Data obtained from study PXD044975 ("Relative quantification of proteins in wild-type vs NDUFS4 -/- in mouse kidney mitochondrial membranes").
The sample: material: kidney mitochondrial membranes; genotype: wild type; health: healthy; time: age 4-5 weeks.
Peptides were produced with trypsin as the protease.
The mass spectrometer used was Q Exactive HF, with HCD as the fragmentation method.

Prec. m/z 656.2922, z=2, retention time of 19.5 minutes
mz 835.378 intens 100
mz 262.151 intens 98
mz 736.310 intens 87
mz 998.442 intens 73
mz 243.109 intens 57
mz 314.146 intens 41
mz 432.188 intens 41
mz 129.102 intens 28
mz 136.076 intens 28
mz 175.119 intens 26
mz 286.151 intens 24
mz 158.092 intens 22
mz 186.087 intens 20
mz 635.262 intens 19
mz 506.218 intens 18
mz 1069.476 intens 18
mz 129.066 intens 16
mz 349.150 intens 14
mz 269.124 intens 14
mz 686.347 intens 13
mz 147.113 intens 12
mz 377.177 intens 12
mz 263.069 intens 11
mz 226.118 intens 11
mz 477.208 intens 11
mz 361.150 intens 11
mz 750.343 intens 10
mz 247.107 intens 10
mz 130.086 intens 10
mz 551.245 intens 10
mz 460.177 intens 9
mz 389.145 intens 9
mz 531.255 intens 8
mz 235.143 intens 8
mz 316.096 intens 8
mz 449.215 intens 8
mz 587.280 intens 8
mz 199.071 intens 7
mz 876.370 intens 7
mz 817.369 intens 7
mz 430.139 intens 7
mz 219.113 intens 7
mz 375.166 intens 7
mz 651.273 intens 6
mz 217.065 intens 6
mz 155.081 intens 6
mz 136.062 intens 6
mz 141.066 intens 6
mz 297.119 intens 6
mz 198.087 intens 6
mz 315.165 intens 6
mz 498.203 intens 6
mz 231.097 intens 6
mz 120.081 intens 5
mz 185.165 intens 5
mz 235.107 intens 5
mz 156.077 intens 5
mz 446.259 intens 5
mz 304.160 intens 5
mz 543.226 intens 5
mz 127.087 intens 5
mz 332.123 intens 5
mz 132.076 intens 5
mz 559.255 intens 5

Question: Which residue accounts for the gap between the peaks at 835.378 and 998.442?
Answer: A difference of 163.064 is observed; it matches tyrosine (Y), residue mass 163.063.

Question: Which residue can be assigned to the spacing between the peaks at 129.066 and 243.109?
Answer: For a gap of 114.043, the match is asparagine (N), with residue mass 114.043.

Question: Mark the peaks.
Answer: b2 129.066, immonium Y 136.076, y1-NH3 158.092, y1 175.119, internal-AN 186.087, internal-TE 231.097, internal-AY 235.107, b3 243.109, y2 262.151, a4 286.151, b4-NH3 297.119, b4 314.146, internal-NAY 349.150, y3 377.177, a5 449.215, b5-NH3 460.177, b5 477.208, y4 506.218, b6-NH3 559.255, y5 635.262, y6 736.310, y7-H2O 817.369, y7 835.378, y8 998.442, y9 1069.476

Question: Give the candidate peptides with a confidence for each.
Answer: GANAYVTEEDSR (confident, 99%)

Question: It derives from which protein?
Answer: Serine hydrolase BPHL (Bphl, Q8R164), residues 163 to 174.

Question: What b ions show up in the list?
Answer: b2, b3, b4 and b5.

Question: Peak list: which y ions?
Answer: y1, y2, y3, y4, y5, y6, y7, y8 and y9.